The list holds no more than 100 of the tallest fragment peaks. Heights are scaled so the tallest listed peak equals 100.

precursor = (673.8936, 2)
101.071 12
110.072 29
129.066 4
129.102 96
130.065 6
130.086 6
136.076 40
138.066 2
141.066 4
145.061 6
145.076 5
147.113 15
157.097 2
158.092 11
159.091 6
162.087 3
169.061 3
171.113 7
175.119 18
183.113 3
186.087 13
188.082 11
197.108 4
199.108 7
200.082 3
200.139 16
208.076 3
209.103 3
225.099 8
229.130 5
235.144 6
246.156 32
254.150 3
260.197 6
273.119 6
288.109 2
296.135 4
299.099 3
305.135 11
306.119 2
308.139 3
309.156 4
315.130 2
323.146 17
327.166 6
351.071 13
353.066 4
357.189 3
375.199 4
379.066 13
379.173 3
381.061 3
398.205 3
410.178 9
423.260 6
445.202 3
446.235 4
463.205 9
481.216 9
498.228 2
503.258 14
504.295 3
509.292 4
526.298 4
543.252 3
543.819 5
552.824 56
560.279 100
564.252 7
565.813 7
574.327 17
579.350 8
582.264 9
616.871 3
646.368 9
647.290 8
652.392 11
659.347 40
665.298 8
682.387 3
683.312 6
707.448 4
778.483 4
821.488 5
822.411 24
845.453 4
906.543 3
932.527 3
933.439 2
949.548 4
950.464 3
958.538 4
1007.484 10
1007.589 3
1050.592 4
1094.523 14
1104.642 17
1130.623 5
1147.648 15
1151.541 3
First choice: AKPTQAK(carb)GVYIK (leaning)
Neutral mass: 1345.773 Da
What each peak is:
101.07: imm Q
129.10: y1-H2O+
130.09: y1-NH3+
136.08: imm Y
147.11: y1+
183.11: b2-NH3+
200.14: b2+
260.20: y2+
423.26: y3+
526.30: b5+
565.81: y10-NH3++
574.33: y10++
579.35: y5+
821.49: y7+
932.53: y8-NH3+
949.55: y8+
1050.59: y9+
1130.62: y10-NH3+
1147.65: y10+

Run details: Digestion enzyme: trypsin. The mass spectrometer used was Q Exactive HF, with HCD as the fragmentation method.